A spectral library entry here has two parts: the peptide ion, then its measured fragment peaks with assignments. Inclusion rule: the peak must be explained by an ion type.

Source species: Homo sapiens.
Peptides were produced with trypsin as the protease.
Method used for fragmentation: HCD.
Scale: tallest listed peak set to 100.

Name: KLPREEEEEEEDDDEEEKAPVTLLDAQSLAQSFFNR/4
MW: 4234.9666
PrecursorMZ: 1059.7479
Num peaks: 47
101.071 11 Imm-Q
120.081 21 Imm-F
159.077 7 DA-CO internal
169.134 20 PV-CO internal
173.128 8 VT-CO internal
175.119 18 y1+
187.071 7 DA internal
187.144 15 TL-CO internal
197.128 12 PV internal
198.087 12 QS-H2O internal
200.103 11 AQ internal
201.123 10 VT internal
215.139 15 TL internal
216.097 6 QS internal
229.117 10 LD internal
259.092 6 EE internal
272.135 10 y2-NH3+
280.165 15 PVT-H2O internal
289.161 20 y2+
298.176 15 PVT internal
411.259 6 PVTL internal
436.230 27 y3+
583.299 27 y4+
670.331 56 y5+
757.338 10 b12++
781.365 13 y6-NH3+
798.387 61 y6+
814.850 7 b13++
852.401 9 y7-NH3+
869.425 100 y7+
872.360 15 b14++
936.874 6 b15++
982.510 42 y8+
1001.415 8 b16++
1011.502 7 b8+
1052.510 8 y9-NH3+
1065.930 8 b17++
1069.543 56 y9+
1156.487 14 b19-H2O++
1165.495 21 b19++
1180.584 8 y10-NH3+
1197.603 17 y10+
1263.565 9 b21++
1268.634 8 y11+
1269.607 12 b10+
1314.065 6 b22++
1383.661 15 y12+
Posterior probability: 0.99